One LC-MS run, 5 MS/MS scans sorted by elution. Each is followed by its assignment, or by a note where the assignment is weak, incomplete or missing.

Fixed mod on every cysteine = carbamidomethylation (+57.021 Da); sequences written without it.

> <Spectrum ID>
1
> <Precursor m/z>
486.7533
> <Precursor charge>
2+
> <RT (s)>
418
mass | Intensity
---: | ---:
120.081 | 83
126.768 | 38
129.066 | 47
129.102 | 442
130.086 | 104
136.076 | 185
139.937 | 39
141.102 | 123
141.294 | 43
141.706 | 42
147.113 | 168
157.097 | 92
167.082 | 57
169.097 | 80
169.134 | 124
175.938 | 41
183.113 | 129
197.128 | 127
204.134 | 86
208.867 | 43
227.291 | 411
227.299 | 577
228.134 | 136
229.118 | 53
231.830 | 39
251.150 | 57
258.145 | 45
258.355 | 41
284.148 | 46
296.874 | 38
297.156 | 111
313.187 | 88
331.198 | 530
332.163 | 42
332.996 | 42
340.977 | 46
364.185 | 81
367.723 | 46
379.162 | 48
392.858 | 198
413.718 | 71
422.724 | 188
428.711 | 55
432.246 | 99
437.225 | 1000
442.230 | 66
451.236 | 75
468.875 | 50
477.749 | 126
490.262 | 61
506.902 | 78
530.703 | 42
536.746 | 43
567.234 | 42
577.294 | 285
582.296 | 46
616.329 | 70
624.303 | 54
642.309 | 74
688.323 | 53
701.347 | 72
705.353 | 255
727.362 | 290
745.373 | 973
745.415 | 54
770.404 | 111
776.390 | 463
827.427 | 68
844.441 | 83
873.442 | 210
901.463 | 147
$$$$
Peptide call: AGVETT(-18.01)TPSK (50%); else AGVET(-18.01)TTPSK (30%); else AGVE(-18.01)TTTPSK (5%)
Localization is not certain.
Fragment ions, assuming the first: 129.07 is b2, 129.10 is y1-H2O, 130.09 is y1-NH3, 147.11 is y1, 228.13 is b3, 258.15 is y5(2+), 313.19 is y3-H2O, 331.20 is y3, 364.19 is y7-H2O(2+), 413.72 is y8-H2O(2+), 422.72 is y8(2+), 432.25 is y4, 442.23 is y9-H2O(2+), 451.24 is y9(2+), 477.75 is precursor-H2O(2+), 616.33 is y6, 624.30 is b7-H2O, 642.31 is b7, 727.36 is y7-H2O, 745.37 is y7, 844.44 is y8, 901.46 is y9

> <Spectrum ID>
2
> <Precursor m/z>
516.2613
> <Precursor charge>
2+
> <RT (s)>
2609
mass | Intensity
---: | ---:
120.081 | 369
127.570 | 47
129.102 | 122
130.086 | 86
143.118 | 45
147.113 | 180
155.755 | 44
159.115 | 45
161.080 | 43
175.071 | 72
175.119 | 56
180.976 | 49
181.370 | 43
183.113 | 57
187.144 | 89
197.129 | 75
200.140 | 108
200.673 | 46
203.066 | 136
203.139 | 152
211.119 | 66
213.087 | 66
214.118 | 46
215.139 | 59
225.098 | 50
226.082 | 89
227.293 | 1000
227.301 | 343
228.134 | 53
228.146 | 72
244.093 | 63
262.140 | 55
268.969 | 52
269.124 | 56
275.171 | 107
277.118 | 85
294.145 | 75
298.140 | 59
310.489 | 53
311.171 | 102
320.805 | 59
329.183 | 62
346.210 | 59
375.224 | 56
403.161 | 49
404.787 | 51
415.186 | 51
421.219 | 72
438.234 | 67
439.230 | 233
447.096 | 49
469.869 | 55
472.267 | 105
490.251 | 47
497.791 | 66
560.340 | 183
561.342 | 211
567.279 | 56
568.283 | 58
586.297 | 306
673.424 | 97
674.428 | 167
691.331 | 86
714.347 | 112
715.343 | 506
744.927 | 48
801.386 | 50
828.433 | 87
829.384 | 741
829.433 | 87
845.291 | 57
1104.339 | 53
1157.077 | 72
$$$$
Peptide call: HSTIFENLA (98%)
Fragment ions: 120.08 is Imm-F, 203.14 is y2, 225.10 is b2, 421.22 is b4-H2O, 439.23 is b4, 568.28 is b5-H2O, 586.30 is b5, 715.34 is b6, 801.39 is a7, 829.38 is b7

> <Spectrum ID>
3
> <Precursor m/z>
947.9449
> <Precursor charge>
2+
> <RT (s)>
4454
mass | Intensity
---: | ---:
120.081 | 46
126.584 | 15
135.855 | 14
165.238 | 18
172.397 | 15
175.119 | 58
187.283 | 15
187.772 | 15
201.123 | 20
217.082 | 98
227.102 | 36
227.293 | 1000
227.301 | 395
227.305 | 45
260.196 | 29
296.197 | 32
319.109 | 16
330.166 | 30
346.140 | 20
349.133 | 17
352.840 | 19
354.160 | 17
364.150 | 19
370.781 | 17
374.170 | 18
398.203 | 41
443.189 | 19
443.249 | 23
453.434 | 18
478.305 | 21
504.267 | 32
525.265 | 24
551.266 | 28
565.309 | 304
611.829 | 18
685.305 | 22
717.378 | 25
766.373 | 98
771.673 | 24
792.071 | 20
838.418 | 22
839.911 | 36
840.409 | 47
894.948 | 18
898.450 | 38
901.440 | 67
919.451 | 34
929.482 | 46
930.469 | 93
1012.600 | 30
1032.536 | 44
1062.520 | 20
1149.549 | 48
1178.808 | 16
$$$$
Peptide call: SEFPESWLW(+15.99)NVEDLK (90%)
Fragment ions: 120.08 is Imm-F, 217.08 is b2, 260.20 is y2, 346.14 is b3-H2O, 364.15 is b3, 443.19 is b4-H2O, 504.27 is y4, 717.38 is y6, 766.37 is y12(2+), 839.91 is y13(2+), 840.41 is y13(2+) 13C, 901.44 is y7-H2O, 919.45 is y7, 1032.54 is y8

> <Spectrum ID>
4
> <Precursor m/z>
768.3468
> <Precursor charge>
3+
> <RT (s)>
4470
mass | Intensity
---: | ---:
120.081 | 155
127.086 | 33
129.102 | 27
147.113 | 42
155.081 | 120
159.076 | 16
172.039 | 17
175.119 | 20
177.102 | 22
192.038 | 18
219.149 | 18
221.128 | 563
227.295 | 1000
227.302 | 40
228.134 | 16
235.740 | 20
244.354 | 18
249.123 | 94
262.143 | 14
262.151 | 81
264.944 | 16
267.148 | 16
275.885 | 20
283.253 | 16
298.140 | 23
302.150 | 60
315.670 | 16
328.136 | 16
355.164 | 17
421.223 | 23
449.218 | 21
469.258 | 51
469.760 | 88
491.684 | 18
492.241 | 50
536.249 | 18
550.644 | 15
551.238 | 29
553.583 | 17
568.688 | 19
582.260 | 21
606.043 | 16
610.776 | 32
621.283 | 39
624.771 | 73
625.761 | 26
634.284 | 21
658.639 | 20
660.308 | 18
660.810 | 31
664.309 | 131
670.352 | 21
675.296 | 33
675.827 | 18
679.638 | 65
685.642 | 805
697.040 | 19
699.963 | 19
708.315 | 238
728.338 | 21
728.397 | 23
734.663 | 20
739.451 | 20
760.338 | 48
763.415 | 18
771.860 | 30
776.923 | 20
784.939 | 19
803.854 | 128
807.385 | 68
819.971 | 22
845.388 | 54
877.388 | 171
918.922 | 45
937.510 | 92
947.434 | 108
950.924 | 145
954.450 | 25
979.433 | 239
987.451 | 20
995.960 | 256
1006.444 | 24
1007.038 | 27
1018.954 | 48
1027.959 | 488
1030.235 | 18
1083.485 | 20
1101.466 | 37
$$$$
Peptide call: TFPGFFSPM(+15.99)LGEFVSETESR + a sodium ion in place of a proton (+21.982 Da) (site open) (85%); else TFPGFFSP(+15.99)MLGEFVSETESR plus a sodium ion in place of a proton (+21.982 Da), site not determined (5%)
Localization is not certain.
Fragment ions, assuming the first: 120.08 is Imm-F, 175.12 is y1, 221.13 is a2, 249.12 is b2, 262.15 is y2, 302.15 is internal FPG, 449.22 is internal FPGF, 492.24 is y4, 536.25 is internal PGFFS, 621.28 is y5, 685.64 is y18(3+), 708.32 is y6, 728.34 is y13-CH4SO(2+), 734.66 is y19(3+), 760.34 is y13(2+), 771.86 is y14-CH4SO(2+), 803.85 is y14(2+), 807.39 is y7, 845.39 is y15-CH4SO(2+), 877.39 is y15(2+), 918.92 is y16-CH4SO(2+), 947.43 is y17-CH4SO(2+), 950.92 is y16(2+), 954.45 is y8, 979.43 is y17(2+), 995.96 is y18-CH4SO(2+), 1018.95 is y18-H2O(2+), 1027.96 is y18(2+)

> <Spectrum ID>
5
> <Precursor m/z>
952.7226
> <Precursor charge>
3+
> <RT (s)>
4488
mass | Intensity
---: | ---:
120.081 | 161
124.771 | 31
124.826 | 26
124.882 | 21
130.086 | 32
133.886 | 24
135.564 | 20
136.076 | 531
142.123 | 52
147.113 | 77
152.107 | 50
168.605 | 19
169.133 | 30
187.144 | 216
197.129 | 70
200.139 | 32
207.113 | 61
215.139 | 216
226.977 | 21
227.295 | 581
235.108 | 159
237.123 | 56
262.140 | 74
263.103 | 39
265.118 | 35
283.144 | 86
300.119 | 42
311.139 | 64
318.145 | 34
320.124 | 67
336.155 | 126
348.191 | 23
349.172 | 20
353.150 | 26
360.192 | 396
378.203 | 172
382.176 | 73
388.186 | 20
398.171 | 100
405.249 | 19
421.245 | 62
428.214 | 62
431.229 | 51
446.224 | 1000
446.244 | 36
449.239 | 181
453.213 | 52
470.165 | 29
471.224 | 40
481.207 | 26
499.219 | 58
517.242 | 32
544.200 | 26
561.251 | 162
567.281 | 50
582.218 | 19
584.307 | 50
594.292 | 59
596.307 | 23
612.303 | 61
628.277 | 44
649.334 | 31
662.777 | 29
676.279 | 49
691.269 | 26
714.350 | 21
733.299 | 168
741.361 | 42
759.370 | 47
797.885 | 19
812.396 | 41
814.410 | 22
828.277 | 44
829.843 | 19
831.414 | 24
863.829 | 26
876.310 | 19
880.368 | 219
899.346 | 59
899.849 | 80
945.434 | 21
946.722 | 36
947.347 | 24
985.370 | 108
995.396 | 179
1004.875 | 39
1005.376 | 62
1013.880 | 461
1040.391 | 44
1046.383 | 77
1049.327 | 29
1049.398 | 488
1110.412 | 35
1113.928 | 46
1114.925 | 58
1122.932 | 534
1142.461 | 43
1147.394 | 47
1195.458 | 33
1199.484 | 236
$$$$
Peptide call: LTYAYFAGGDAGDAFDGFDFGDDPSDK and a sodium ion in place of a proton (+21.982 Da), position not fixed by the fragments (90%)
Fragment ions: 120.08 is Imm-F, 130.09 is y1-NH3, 136.08 is Imm-Y, 147.11 is y1, 187.14 is a2, 197.13 is b2-H2O, 207.11 is internal YA-CO, 215.14 is b2, 235.11 is internal YA, 237.12 is internal TY-CO, 262.14 is y2, 263.10 is internal FD, 265.12 is internal TY, 283.14 is internal YF-CO, 300.12 is internal DPS, 311.14 is internal YF, 318.15 is internal TYA-H2O, 320.12 is internal FDG, 336.16 is internal TYA, 349.17 is y3, 360.19 is b3-H2O, 378.20 is b3, 382.18 is internal AYF, 398.17 is internal YAY, 421.25 is a4, 428.21 is y4-H2O, 431.23 is b4-H2O, 446.22 is y4, 449.24 is b4, 453.21 is internal AYFA, 499.22 is internal TYAY, 561.25 is y5, 584.31 is a5, 594.29 is b5-H2O, 612.30 is b5, 676.28 is y6, 733.30 is y7, 741.36 is b6-H2O, 759.37 is b6, 812.40 is b7-H2O, 863.83 is y16(2+), 880.37 is y8, 899.35 is y17(2+), 899.85 is y17(2+) 13C, 946.72 is precursor-H2O(3+), 985.37 is y19(2+), 995.40 is y9, 1004.88 is y20-H2O(2+), 1005.38 is y20-NH3(2+), 1013.88 is y20(2+), 1040.39 is y21-H2O(2+), 1049.40 is y21(2+), 1113.93 is y22-H2O(2+), 1122.93 is y22(2+), 1142.46 is y10, 1195.46 is y23-H2O(2+), 1199.48 is y11

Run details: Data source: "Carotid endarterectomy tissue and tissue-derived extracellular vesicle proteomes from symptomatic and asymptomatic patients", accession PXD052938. The origin of the sample is Homo sapiens. Digestion: trypsin. Fragmentation: HCD; instrument: Orbitrap Exploris 480.